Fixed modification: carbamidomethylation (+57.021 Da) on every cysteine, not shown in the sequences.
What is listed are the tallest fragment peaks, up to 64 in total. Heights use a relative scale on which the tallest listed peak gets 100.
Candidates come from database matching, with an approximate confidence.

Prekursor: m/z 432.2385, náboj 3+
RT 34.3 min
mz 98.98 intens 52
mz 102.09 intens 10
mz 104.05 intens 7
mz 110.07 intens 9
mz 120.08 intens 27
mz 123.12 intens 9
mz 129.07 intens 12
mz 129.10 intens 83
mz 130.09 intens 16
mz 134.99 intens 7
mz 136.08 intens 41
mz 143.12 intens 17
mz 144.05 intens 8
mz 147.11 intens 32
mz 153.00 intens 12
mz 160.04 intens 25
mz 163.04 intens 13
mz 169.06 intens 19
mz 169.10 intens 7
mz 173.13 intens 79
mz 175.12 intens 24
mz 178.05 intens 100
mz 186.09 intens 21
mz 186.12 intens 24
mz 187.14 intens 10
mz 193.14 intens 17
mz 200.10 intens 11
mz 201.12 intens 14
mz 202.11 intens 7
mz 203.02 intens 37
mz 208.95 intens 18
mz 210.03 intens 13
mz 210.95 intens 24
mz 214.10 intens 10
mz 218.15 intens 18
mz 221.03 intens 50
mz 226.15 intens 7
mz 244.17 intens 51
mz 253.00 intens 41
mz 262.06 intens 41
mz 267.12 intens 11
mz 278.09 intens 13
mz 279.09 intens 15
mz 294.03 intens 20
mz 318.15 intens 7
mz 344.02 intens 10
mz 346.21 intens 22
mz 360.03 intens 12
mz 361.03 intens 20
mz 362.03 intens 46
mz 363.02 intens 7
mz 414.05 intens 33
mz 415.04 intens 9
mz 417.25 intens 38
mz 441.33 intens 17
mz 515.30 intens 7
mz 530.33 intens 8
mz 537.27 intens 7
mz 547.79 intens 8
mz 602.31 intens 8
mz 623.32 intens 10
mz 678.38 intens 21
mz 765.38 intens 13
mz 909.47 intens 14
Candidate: SLGKTDYLAGAAK
Chance of being right: 0.99
Modified residues: none
Taxon: Ectocarpus siliculosus
Neutral mass: 1293.694 Da
Order not fixed by the main ion series: S1-L2, G3-K4, T5-D6, G10-A11
Fragment ions:
129.10 → y1-18
173.13 → a2
136.08 → imm(Y)
417.25 → y5
147.11 → y1
346.21 → y4
218.15 → y2
130.09 → y1-17
201.12 → b2
909.47 → y9
765.38 → b7
200.10 → internal AGA
602.31 → b6
530.33 → y6
547.79 → y11^2

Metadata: Source organism: Ectocarpus siliculosus. Sample details: strain: Ec32; material: histones from isolated nuclei; extract: acid-extracted histones, SDS-PAGE gel band, protease digest. Protease: trypsin. Recorded with HCD fragmentation (instrument: Q Exactive HF-X).